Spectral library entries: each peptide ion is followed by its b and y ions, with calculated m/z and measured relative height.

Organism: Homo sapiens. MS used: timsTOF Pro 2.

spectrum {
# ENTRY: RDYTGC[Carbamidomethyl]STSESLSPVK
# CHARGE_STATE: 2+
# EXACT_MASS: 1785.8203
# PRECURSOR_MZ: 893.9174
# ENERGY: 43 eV
343.234 : 42 y3
430.266 : 34 y4
630.382 : 6 y6
753.298 : 100 b6
1244.485 : 59 b11
1444.601 : 59 b13
}

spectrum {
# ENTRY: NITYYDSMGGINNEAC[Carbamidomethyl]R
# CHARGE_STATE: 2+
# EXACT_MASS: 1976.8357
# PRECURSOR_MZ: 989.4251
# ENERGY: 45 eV
329.182 : 74 b3
335.150 : 81 y2
406.187 : 71 y3
492.245 : 63 b4
535.229 : 98 y4
649.272 : 58 y5
655.309 : 39 b5
763.315 : 46 y6
770.336 : 38 b6
857.368 : 72 b7
933.421 : 36 y8
988.408 : 29 b8
990.442 : 78 y9
1102.451 : 36 b10
1121.483 : 68 y10
1208.515 : 29 y11
1323.542 : 100 y12
1486.605 : 36 y13
1572.663 : 50 b14
}

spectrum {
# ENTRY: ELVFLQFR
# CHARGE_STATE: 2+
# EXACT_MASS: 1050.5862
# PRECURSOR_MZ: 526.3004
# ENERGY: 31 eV
243.134 : 36 b2
322.187 : 28 y2
450.246 : 18 y3
563.330 : 100 y4
710.398 : 81 y5
809.467 : 43 y6
922.551 : 15 y7
}

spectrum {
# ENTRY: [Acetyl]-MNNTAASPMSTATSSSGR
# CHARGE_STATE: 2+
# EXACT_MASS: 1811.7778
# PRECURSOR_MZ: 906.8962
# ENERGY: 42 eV
402.144 : 100 b3
503.192 : 91 b4
594.284 : 68 y6
665.321 : 42 y7
853.401 : 73 y9
1081.494 : 27 y11
1168.526 : 36 y12
1239.563 : 62 y13
1310.600 : 81 y14
1411.648 : 43 y15
}